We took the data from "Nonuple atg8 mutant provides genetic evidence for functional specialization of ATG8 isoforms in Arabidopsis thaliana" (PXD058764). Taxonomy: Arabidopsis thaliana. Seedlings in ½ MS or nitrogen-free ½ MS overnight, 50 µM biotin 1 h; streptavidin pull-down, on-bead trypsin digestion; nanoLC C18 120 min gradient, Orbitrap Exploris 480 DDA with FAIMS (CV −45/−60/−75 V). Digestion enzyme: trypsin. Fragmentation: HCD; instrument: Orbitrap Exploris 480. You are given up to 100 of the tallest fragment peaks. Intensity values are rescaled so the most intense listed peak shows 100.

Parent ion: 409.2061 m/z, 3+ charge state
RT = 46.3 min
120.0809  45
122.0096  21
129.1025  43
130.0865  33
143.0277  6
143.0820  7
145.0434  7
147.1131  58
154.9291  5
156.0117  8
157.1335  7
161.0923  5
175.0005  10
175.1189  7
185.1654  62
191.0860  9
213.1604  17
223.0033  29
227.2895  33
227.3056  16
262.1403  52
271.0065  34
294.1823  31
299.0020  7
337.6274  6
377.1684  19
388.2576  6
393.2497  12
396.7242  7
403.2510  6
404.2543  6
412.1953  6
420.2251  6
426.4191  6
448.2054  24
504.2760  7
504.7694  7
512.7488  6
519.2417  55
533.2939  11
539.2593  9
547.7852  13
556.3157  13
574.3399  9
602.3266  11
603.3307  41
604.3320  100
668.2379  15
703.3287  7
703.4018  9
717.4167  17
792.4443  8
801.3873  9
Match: MSTNHVYVFK
Certainty: 0.99
Mods: none | Elemental formula: C56H84N14O15S | Mass error: +0.3 ppm | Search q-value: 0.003 | Observed mass: 1224.596 Da
Explained peaks: 147.1131 y1, 294.1823 y2, 393.2497 y3, 556.3157 y4, 792.4443 y6, 396.7242 y6^2, 504.2760 y8^2, 547.7852 y9^2, 129.1025 y1-H2O, 130.0865 y1-NH3, 191.0860 a2, 120.0809 imm. F